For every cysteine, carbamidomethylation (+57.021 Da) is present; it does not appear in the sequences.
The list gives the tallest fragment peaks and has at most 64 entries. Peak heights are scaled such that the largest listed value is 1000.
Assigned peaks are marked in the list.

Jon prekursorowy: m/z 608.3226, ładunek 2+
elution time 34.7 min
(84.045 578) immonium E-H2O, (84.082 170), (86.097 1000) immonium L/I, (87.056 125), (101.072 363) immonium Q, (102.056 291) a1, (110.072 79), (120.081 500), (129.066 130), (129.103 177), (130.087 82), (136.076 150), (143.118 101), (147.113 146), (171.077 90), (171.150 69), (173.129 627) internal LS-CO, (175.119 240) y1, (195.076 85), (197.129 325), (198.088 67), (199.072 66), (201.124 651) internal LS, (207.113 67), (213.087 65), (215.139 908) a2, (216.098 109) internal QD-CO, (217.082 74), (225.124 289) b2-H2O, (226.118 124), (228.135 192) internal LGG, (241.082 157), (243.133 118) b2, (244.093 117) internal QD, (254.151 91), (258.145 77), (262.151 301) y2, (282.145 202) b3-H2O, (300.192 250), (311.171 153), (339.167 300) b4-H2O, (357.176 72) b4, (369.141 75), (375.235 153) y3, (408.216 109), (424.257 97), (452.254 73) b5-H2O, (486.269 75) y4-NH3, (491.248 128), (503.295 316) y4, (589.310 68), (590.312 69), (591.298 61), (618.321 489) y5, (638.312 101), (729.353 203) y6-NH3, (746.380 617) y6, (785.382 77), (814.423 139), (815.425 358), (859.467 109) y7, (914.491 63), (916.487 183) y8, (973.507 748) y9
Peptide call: ELGGLQDQLSR
Confidence: 99%
Could also be: none
PTMs: none; Formula: C50H86N16O19; Precursor mass error: +4.2 ppm; Explained intensity: 66%; Cleavages seen: 9 of 10; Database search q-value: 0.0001

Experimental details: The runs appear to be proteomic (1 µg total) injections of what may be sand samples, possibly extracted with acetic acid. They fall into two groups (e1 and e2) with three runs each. Proteins were subjected to digestion with trypsin. Fragmentation was done with HCD.